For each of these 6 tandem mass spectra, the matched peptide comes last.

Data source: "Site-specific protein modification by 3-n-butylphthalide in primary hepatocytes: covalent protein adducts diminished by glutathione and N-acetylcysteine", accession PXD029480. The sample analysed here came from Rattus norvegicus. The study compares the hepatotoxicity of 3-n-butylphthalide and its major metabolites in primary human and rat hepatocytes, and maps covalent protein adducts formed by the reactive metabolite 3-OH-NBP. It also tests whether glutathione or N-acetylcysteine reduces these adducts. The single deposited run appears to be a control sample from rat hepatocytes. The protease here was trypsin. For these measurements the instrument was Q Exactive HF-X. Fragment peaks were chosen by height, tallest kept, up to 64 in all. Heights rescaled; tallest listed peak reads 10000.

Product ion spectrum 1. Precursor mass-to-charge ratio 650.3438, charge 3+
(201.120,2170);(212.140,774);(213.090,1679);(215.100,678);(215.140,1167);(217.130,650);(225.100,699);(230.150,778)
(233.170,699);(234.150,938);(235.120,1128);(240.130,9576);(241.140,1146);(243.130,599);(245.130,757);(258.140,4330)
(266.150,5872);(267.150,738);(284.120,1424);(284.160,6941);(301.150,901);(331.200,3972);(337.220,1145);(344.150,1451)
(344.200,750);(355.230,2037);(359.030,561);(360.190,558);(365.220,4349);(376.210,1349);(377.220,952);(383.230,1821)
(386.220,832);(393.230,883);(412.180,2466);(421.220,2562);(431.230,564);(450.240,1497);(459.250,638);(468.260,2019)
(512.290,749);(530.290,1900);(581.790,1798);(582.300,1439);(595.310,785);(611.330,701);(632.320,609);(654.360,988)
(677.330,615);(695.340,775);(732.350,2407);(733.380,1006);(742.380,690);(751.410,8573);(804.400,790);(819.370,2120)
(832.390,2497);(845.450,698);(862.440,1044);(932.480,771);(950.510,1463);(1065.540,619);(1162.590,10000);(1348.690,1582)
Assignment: GSIFPVSVPDAQPSVHPSK 0.99
Formula: C88H137N23O27; Calculated mass: 1948.0054 Da; Bonds covered: 9 of 18
Assignments:
(201.120,2170) (n/a);(212.140,774) (n/a);(213.090,1679) (int. PD);(215.100,678) (n/a);(215.140,1167) (n/a);(217.130,650) (n/a);(225.100,699) (n/a);(230.150,778) (a3)
(233.170,699) (n/a);(234.150,938) (n/a);(235.120,1128) (int. HP);(240.130,9576) (b3-H2O);(241.140,1146) (n/a);(243.130,599) (n/a);(245.130,757) (int. FP);(258.140,4330) (b3)
(266.150,5872) (int. PVS-H2O);(267.150,738) (n/a);(284.120,1424) (n/a);(284.160,6941) (int. PVS);(301.150,901) (n/a);(331.200,3972) (y3);(337.220,1145) (n/a);(344.150,1451) (n/a)
(344.200,750) (int. FPV);(355.230,2037) (n/a);(359.030,561) (n/a);(360.190,558) (n/a);(365.220,4349) (n/a);(376.210,1349) (y7++);(377.220,952) (n/a);(383.230,1821) (int. PVSV)
(386.220,832) (n/a);(393.230,883) (n/a);(412.180,2466) (n/a);(421.220,2562) (int. PSVH);(431.230,564) (y8-H2O++);(450.240,1497) (y4-H2O);(459.250,638) (n/a);(468.260,2019) (y4)
(512.290,749) (n/a);(530.290,1900) (n/a);(581.790,1798) (y11++);(582.300,1439) (n/a);(595.310,785) (int. PVSVPD);(611.330,701) (n/a);(632.320,609) (n/a);(654.360,988) (y6)
(677.330,615) (n/a);(695.340,775) (n/a);(732.350,2407) (n/a);(733.380,1006) (n/a);(742.380,690) (n/a);(751.410,8573) (y7);(804.400,790) (n/a);(819.370,2120) (n/a)
(832.390,2497) (n/a);(845.450,698) (n/a);(862.440,1044) (y8-NH3);(932.480,771) (n/a);(950.510,1463) (y9);(1065.540,619) (y10);(1162.590,10000) (y11);(1348.690,1582) (y13)

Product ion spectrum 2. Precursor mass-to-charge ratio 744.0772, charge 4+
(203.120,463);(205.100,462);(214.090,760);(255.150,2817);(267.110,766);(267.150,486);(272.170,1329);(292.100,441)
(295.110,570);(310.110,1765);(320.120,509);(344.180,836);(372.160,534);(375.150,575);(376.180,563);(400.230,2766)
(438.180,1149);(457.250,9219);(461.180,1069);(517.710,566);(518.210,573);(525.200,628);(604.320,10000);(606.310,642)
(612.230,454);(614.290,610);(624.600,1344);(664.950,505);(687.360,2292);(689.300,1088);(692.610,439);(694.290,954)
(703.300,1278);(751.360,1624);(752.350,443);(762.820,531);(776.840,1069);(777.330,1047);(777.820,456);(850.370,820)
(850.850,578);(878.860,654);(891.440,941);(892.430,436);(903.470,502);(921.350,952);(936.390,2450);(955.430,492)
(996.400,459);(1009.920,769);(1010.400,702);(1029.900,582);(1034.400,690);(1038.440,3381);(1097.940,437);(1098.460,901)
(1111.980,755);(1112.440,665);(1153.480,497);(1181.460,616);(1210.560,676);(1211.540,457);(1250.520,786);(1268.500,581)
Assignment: DGHQSSHGDIFSHFFGDFGFM(ox)FGGAPR 0.99
Formula: C135H177N37O39S; Calculated mass: 2972.2725 Da; Bonds covered: 19 of 26
Assignments:
(203.120,463) (n/a);(205.100,462) (n/a);(214.090,760) (n/a);(255.150,2817) (y2-NH3);(267.110,766) (n/a);(267.150,486) (n/a);(272.170,1329) (y2);(292.100,441) (b3-H2O)
(295.110,570) (int. FM(ox));(310.110,1765) (b3);(320.120,509) (n/a);(344.180,836) (y7-CH4SO++);(372.160,534) (n/a);(375.150,575) (b7++);(376.180,563) (y7++);(400.230,2766) (y4)
(438.180,1149) (b4);(457.250,9219) (y5);(461.180,1069) (b9++);(517.710,566) (b10++);(518.210,573) (b10++ isotope);(525.200,628) (b5);(604.320,10000) (y6);(606.310,642) (n/a)
(612.230,454) (b6);(614.290,610) (n/a);(624.600,1344) (b17+++);(664.950,505) (n/a);(687.360,2292) (y7-CH4SO);(689.300,1088) (n/a);(692.610,439) (n/a);(694.290,954) (b13-H2O++)
(703.300,1278) (b13++);(751.360,1624) (y7);(752.350,443) (n/a);(762.820,531) (n/a);(776.840,1069) (b14++);(777.330,1047) (n/a);(777.820,456) (n/a);(850.370,820) (b15++)
(850.850,578) (n/a);(878.860,654) (b16++);(891.440,941) (n/a);(892.430,436) (n/a);(903.470,502) (n/a);(921.350,952) (b9);(936.390,2450) (b17++);(955.430,492) (y9)
(996.400,459) (n/a);(1009.920,769) (b18++);(1010.400,702) (n/a);(1029.900,582) (n/a);(1034.400,690) (n/a);(1038.440,3381) (b19++);(1097.940,437) (n/a);(1098.460,901) (n/a)
(1111.980,755) (b20++);(1112.440,665) (n/a);(1153.480,497) (n/a);(1181.460,616) (n/a);(1210.560,676) (y12-CH4SO);(1211.540,457) (n/a);(1250.520,786) (b12-H2O);(1268.500,581) (n/a)

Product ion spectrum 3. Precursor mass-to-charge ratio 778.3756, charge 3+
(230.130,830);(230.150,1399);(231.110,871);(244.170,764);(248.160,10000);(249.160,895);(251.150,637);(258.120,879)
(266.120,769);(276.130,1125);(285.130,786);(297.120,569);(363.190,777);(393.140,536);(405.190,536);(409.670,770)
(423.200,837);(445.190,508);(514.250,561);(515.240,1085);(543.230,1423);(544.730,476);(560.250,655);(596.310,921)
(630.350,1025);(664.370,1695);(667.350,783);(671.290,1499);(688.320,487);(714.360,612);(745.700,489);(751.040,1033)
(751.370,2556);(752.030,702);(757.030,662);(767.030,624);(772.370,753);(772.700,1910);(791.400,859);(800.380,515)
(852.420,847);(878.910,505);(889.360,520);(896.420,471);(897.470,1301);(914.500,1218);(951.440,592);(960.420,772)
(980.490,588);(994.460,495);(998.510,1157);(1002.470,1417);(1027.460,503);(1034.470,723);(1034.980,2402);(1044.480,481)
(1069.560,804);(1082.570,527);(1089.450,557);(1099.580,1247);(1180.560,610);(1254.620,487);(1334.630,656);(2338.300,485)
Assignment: QFFHQM(ox)AAEQGQAGRPAVDTK 0.90
Formula: C100H153N31O32S; Calculated mass: 2332.1019 Da; Bonds covered: 9 of 20
Assignments:
(230.130,830) (n/a);(230.150,1399) (y2-H2O);(231.110,871) (n/a);(244.170,764) (n/a);(248.160,10000) (y2);(249.160,895) (n/a);(251.150,637) (n/a);(258.120,879) (b2-H2O)
(266.120,769) (n/a);(276.130,1125) (b2);(285.130,786) (n/a);(297.120,569) (n/a);(363.190,777) (y3);(393.140,536) (n/a);(405.190,536) (b3-H2O);(409.670,770) (b6-NH3++)
(423.200,837) (b3);(445.190,508) (b7-NH3++);(514.250,561) (n/a);(515.240,1085) (n/a);(543.230,1423) (b4-NH3);(544.730,476) (b9-H2O++);(560.250,655) (n/a);(596.310,921) (n/a)
(630.350,1025) (y6);(664.370,1695) (n/a);(667.350,783) (n/a);(671.290,1499) (b5-NH3);(688.320,487) (b5);(714.360,612) (y14++);(745.700,489) (n/a);(751.040,1033) (n/a)
(751.370,2556) (n/a);(752.030,702) (n/a);(757.030,662) (n/a);(767.030,624) (n/a);(772.370,753) (p-H2O+++);(772.700,1910) (p-NH3+++);(791.400,859) (n/a);(800.380,515) (n/a)
(852.420,847) (n/a);(878.910,505) (y17-NH3++);(889.360,520) (b7-NH3);(896.420,471) (n/a);(897.470,1301) (y9-NH3);(914.500,1218) (y9);(951.440,592) (n/a);(960.420,772) (n/a)
(980.490,588) (n/a);(994.460,495) (n/a);(998.510,1157) (n/a);(1002.470,1417) (n/a);(1027.460,503) (n/a);(1034.470,723) (b19-H2O++);(1034.980,2402) (b19-NH3++);(1044.480,481) (n/a)
(1069.560,804) (n/a);(1082.570,527) (y11-NH3);(1089.450,557) (b9-NH3);(1099.580,1247) (y11);(1180.560,610) (n/a);(1254.620,487) (n/a);(1334.630,656) (n/a);(2338.300,485) (n/a)

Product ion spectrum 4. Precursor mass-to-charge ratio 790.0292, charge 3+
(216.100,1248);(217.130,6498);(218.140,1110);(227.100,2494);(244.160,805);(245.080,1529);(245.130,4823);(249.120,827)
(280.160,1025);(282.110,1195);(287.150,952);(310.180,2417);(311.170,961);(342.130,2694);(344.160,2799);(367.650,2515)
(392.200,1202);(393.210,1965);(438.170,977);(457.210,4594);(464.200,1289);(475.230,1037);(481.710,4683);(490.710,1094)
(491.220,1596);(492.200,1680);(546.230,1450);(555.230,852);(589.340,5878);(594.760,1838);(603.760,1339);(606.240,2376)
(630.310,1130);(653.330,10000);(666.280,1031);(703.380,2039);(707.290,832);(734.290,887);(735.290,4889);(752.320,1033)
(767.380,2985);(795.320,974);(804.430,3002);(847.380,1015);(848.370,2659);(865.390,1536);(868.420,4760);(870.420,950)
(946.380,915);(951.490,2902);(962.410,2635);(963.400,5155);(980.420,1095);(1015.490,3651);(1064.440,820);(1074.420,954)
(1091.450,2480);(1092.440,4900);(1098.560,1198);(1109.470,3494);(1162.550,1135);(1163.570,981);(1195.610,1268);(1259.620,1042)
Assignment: QWGHNELDEPFFTNPVM(ox)YK 0.99
Formula: C109H150N26O32S; Calculated mass: 2367.0630 Da; Bonds covered: 11 of 18
Assignments:
(216.100,1248) (n/a);(217.130,6498) (n/a);(218.140,1110) (n/a);(227.100,2494) (int. EP);(244.160,805) (n/a);(245.080,1529) (n/a);(245.130,4823) (int. PF);(249.120,827) (n/a)
(280.160,1025) (n/a);(282.110,1195) (n/a);(287.150,952) (a2);(310.180,2417) (y2);(311.170,961) (int. NPV);(342.130,2694) (int. DEP);(344.160,2799) (int. PVM(ox));(367.650,2515) (b6-H2O++)
(392.200,1202) (n/a);(393.210,1965) (y3-CH4SO);(438.170,977) (int. GHNE);(457.210,4594) (y3);(464.200,1289) (n/a);(475.230,1037) (n/a);(481.710,4683) (b8-H2O++);(490.710,1094) (b8++)
(491.220,1596) (b4-H2O);(492.200,1680) (b4-NH3);(546.230,1450) (b9-H2O++);(555.230,852) (b9++);(589.340,5878) (n/a);(594.760,1838) (b10-H2O++);(603.760,1339) (b10++);(606.240,2376) (b5-NH3)
(630.310,1130) (y10++);(653.330,10000) (y5);(666.280,1031) (n/a);(703.380,2039) (y6-CH4SO);(707.290,832) (n/a);(734.290,887) (b6-H2O);(735.290,4889) (b6-NH3);(752.320,1033) (b6)
(767.380,2985) (y6);(795.320,974) (n/a);(804.430,3002) (n/a);(847.380,1015) (b7-H2O);(848.370,2659) (b7-NH3);(865.390,1536) (b7);(868.420,4760) (y7);(870.420,950) (n/a)
(946.380,915) (n/a);(951.490,2902) (y8-CH4SO);(962.410,2635) (b8-H2O);(963.400,5155) (b8-NH3);(980.420,1095) (b8);(1015.490,3651) (y8);(1064.440,820) (n/a);(1074.420,954) (n/a)
(1091.450,2480) (b9-H2O);(1092.440,4900) (b9-NH3);(1098.560,1198) (y9-CH4SO);(1109.470,3494) (b9);(1162.550,1135) (y9);(1163.570,981) (n/a);(1195.610,1268) (y10-CH4SO);(1259.620,1042) (y10)

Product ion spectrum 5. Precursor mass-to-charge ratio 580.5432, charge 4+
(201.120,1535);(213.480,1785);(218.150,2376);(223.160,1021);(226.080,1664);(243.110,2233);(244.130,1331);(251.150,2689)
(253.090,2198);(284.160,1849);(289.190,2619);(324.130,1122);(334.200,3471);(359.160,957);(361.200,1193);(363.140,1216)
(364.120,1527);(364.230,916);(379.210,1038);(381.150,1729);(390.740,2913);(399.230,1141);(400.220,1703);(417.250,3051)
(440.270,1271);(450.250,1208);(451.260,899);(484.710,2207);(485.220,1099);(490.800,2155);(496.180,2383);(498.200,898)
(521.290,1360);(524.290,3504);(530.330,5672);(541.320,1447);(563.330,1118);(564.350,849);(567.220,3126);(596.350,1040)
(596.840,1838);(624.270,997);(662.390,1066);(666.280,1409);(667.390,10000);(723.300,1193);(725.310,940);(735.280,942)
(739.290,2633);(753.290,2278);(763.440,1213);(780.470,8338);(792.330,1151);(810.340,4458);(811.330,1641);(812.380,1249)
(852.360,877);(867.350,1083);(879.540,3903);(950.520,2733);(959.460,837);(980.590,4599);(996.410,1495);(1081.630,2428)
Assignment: SGVDQHDAWNQTTVIHLQAAK 0.99
Formula: C100H155N31O33; Calculated mass: 2318.1404 Da; Bonds covered: 15 of 20
Assignments:
(201.120,1535) (y2-NH3);(213.480,1785) (n/a);(218.150,2376) (y2);(223.160,1021) (n/a);(226.080,1664) (n/a);(243.110,2233) (int. NQ);(244.130,1331) (b3);(251.150,2689) (int. IH)
(253.090,2198) (n/a);(284.160,1849) (n/a);(289.190,2619) (y3);(324.130,1122) (int. HDA);(334.200,3471) (y6++);(359.160,957) (b4);(361.200,1193) (n/a);(363.140,1216) (n/a)
(364.120,1527) (n/a);(364.230,916) (n/a);(379.210,1038) (int. HLQ);(381.150,1729) (int. DQH);(390.740,2913) (y7++);(399.230,1141) (n/a);(400.220,1703) (y4-NH3);(417.250,3051) (y4)
(440.270,1271) (y8++);(450.250,1208) (n/a);(451.260,899) (n/a);(484.710,2207) (n/a);(485.220,1099) (n/a);(490.800,2155) (y9++);(496.180,2383) (int. DQHD);(498.200,898) (n/a)
(521.290,1360) (n/a);(524.290,3504) (n/a);(530.330,5672) (y5);(541.320,1447) (y10++);(563.330,1118) (n/a);(564.350,849) (n/a);(567.220,3126) (n/a);(596.350,1040) (y11-H2O++)
(596.840,1838) (y11-NH3++);(624.270,997) (b6);(662.390,1066) (n/a);(666.280,1409) (n/a);(667.390,10000) (y6);(723.300,1193) (n/a);(725.310,940) (n/a);(735.280,942) (n/a)
(739.290,2633) (b7);(753.290,2278) (n/a);(763.440,1213) (y7-NH3);(780.470,8338) (y7);(792.330,1151) (b8-H2O);(810.340,4458) (b8);(811.330,1641) (n/a);(812.380,1249) (n/a)
(852.360,877) (n/a);(867.350,1083) (n/a);(879.540,3903) (y8);(950.520,2733) (n/a);(959.460,837) (n/a);(980.590,4599) (y9);(996.410,1495) (b9);(1081.630,2428) (y10)

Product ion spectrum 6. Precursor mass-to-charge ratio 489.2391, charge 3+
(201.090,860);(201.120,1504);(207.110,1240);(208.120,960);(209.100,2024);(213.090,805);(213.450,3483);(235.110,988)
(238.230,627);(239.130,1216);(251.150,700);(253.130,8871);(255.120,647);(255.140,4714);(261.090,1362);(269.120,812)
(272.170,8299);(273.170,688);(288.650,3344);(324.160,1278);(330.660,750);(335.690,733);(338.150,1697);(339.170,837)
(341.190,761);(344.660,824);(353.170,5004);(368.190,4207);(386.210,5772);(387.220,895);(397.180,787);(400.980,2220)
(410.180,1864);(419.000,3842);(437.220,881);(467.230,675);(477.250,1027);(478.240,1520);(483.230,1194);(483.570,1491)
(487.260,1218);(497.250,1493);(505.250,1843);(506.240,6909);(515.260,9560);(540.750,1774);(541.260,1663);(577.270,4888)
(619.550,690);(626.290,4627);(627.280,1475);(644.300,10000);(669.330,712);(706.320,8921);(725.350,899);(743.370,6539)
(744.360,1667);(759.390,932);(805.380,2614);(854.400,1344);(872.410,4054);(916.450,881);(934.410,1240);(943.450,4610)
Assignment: QGTVHAEVEENPR 0.99
Formula: C60H96N20O23; Calculated mass: 1464.6957 Da; Bonds covered: 9 of 12
Assignments:
(201.090,860) (n/a);(201.120,1504) (n/a);(207.110,1240) (n/a);(208.120,960) (n/a);(209.100,2024) (n/a);(213.090,805) (n/a);(213.450,3483) (n/a);(235.110,988) (n/a)
(238.230,627) (n/a);(239.130,1216) (n/a);(251.150,700) (n/a);(253.130,8871) (b5-H2O++);(255.120,647) (n/a);(255.140,4714) (n/a);(261.090,1362) (n/a);(269.120,812) (b3-H2O)
(272.170,8299) (y2);(273.170,688) (n/a);(288.650,3344) (b6-H2O++);(324.160,1278) (n/a);(330.660,750) (n/a);(335.690,733) (n/a);(338.150,1697) (n/a);(339.170,837) (n/a)
(341.190,761) (n/a);(344.660,824) (n/a);(353.170,5004) (b7-H2O++);(368.190,4207) (b4-H2O);(386.210,5772) (b4);(387.220,895) (n/a);(397.180,787) (n/a);(400.980,2220) (n/a)
(410.180,1864) (n/a);(419.000,3842) (n/a);(437.220,881) (n/a);(467.230,675) (b9-H2O++);(477.250,1027) (n/a);(478.240,1520) (n/a);(483.230,1194) (p-H2O+++);(483.570,1491) (p-NH3+++)
(487.260,1218) (n/a);(497.250,1493) (y4-H2O);(505.250,1843) (b5-H2O);(506.240,6909) (b5-NH3);(515.260,9560) (y4);(540.750,1774) (b10++);(541.260,1663) (n/a);(577.270,4888) (b6-NH3)
(619.550,690) (n/a);(626.290,4627) (y5-H2O);(627.280,1475) (y5-NH3);(644.300,10000) (y5);(669.330,712) (y12++);(706.320,8921) (b7-NH3);(725.350,899) (y6-H2O);(743.370,6539) (y6)
(744.360,1667) (n/a);(759.390,932) (n/a);(805.380,2614) (b8-NH3);(854.400,1344) (y7-H2O);(872.410,4054) (y7);(916.450,881) (n/a);(934.410,1240) (b9-NH3);(943.450,4610) (y8)